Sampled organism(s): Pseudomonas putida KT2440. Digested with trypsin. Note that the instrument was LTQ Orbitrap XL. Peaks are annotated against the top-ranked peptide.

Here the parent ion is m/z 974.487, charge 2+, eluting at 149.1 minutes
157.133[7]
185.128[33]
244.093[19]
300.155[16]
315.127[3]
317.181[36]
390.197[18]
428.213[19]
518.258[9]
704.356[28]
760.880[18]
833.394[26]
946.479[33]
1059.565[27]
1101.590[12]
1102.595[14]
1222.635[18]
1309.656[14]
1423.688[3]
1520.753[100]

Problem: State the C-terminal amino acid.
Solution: Lysine (K).

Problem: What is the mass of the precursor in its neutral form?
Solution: The calculation (m/z − 1.00728) × 2 returns 1946.959 Da.

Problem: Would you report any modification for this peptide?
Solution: None to report.

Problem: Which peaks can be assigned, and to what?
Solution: 390.197 [y4]; 518.258 [y5]; 704.356 [y7]; 833.394 [y8]; 946.479 [y9]; 1059.565 [y10]; 1222.635 [y11]; 1309.656 [y12]; 1423.688 [y13]; 1520.753 [y14]; 760.880 [y14++]; 185.128 [b2]; 300.155 [b3]; 428.213 [b4]; 157.133 [a2]; 244.093 [int. DQ]; 315.127 [int. ADQ]

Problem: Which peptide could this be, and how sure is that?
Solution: LADQPNSYLLESVQGGEK [secure]

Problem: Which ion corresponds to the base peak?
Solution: The ion observed at m/z 1520.753 is y14. It represents the last 14 residues (PNSYLLESVQGGEK), charge 1+.

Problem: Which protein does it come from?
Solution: Anthranilate synthase component 1 (trpE, P20579), residues 37 to 54 (other genes whose proteins hold it: 1).

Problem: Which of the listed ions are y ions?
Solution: y4, y5, y7, y8, y9, y10, y11, y12, y13 and y14.

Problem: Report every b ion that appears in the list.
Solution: b2, b3 and b4.